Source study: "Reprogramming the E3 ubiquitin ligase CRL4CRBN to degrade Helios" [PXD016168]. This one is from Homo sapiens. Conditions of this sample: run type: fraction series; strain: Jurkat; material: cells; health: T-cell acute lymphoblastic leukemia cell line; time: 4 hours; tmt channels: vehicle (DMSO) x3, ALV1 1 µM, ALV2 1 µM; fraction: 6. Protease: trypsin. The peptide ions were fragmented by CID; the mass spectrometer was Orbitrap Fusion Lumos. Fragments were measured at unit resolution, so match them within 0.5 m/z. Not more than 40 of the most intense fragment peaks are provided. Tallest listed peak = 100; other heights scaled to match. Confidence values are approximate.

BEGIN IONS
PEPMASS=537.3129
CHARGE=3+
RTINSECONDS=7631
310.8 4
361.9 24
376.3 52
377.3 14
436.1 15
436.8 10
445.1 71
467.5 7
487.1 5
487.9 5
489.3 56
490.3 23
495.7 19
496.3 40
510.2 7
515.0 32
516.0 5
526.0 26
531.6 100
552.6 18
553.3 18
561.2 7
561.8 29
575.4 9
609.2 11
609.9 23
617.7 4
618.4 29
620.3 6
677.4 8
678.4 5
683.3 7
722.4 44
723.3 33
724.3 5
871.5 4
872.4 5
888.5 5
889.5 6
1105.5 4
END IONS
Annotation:
mz,ion
310.8,y3++
361.9,b4++
376.3,y1+
377.3,y1+ isotope
445.1,y6++
467.5,b6++
489.3,y2+
490.3,y2+ isotope
495.7,b7++
531.6,p-H2O+++
575.4,b3+
617.7,b9++
620.3,y3+
677.4,y4+
722.4,b4+
871.5,y6-NH3+
888.5,y6+
Assignment: (tmt)-VFVM(ox)PNGMLK(tmt)
Reliability: near certain
Modifications: a TMT 6/10/11-plex tag on the N-terminus, oxidation on M4 and a TMT 6/10/11-plex tag on K10
Calculated monoisotopic mass: 1608.9137 Da
Matched intensity: 57%
Bond coverage: 6 of 9
From protein: Proteasome activator complex subunit 3 (PSME3, P61289)
Taxon: Homo sapiens
Observed mass: 1608.917 Da